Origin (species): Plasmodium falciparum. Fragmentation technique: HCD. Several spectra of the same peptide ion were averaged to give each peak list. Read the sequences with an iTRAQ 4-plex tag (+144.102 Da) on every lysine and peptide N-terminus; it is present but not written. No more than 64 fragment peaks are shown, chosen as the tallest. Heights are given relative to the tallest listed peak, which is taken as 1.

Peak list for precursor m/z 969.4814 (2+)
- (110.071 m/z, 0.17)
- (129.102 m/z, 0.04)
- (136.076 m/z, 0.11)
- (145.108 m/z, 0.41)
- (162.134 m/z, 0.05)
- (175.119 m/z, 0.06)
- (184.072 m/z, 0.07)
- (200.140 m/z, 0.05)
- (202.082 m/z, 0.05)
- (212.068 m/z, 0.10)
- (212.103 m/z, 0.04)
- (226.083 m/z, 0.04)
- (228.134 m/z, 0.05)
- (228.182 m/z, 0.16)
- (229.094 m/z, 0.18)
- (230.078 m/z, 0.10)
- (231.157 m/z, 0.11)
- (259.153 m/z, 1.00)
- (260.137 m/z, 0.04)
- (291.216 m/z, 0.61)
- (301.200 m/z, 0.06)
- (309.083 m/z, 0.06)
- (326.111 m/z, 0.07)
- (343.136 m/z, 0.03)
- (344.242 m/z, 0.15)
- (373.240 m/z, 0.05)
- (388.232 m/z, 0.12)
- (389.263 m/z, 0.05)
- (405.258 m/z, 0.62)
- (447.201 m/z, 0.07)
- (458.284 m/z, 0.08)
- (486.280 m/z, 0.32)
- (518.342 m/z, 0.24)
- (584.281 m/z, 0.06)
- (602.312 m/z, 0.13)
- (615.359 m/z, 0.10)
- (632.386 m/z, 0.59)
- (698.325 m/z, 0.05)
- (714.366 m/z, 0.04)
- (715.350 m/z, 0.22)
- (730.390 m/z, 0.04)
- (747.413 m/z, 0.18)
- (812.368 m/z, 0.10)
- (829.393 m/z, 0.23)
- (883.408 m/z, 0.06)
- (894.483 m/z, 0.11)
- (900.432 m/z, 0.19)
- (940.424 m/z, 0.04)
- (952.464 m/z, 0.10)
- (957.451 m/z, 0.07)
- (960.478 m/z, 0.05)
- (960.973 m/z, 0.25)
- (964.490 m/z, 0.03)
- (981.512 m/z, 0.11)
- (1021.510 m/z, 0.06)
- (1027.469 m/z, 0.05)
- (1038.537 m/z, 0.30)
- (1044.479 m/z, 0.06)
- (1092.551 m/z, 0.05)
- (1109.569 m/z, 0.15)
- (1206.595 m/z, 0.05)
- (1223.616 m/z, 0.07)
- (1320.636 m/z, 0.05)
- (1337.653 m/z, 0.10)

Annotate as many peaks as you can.
y1 at 291.216, y2 at 405.258, y3 at 518.342, y4 at 632.386, y5 at 747.413, y6 at 894.483, y7 at 981.512, y8 at 1038.537, y9 at 1109.569, y10 at 1223.616, y11 at 1337.653, b1 at 259.153, b3 at 486.280, b5 at 715.350, b6 at 829.393, b7 at 900.432, b8 at 957.451, b9 at 1044.479, y2-NH3 at 388.232, y4-NH3 at 615.359, y5-NH3 at 730.390, y7-NH3 at 964.490, y8-NH3 at 1021.510, y9-NH3 at 1092.551, y10-NH3 at 1206.595, y11-NH3 at 1320.636, b4-NH3 at 584.281, b5-NH3 at 698.325, b6-NH3 at 812.368, b7-NH3 at 883.408, b8-NH3 at 940.424, a1 at 231.157, a2 at 344.242, a3 at 458.284, precursor-H2O++ at 960.478, precursor-NH3++ at 960.973, int. IN-CO at 200.140, int. ND-CO at 202.082, int. IN at 228.134, int. NN at 229.094, int. ND at 230.078, whole tag at 145.108

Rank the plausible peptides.
NINDNNAGSFDNLNK
Assignment confidence: near certain

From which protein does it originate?
Metacaspase-2 (MCA2, Q8IL84), residues 239 to 253.

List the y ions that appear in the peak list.
y1, y2, y3, y4, y5, y6, y7, y8, y9, y10 and y11.